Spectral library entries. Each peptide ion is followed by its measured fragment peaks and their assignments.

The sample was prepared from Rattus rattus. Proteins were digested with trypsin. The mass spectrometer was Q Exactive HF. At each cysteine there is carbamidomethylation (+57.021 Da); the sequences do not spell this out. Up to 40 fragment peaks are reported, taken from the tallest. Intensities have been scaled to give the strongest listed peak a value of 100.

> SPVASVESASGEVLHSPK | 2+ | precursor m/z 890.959
171.076, 100
284.160, 99 "b3"
185.091, 87 "b2"
129.102, 74 "y1-H2O"
355.197, 71 "b4"
155.081, 65
195.076, 65
953.509, 56 "y9"
331.197, 56 "y3"
424.217, 55 "b5-H2O"
266.148, 53 "b3-H2O"
1240.616, 50 "y12"
1497.750, 48 "y15"
127.086, 46
1111.572, 46 "y11"
143.081, 45
523.287, 44 "b6-H2O"
169.133, 41
157.096, 37 "a2"
188.103, 36
175.118, 36
442.234, 35 "b5"
242.113, 35
244.164, 33 "y2"
268.164, 32 "internal-PVA"
268.129, 30
468.255, 29 "y4"
1024.546, 29 "y10"
142.050, 29
240.135, 28
1261.629, 27
614.819, 27
973.157, 27
451.221, 26
466.220, 25
269.464, 24
205.097, 24
381.187, 23
268.152, 9
How sure: confident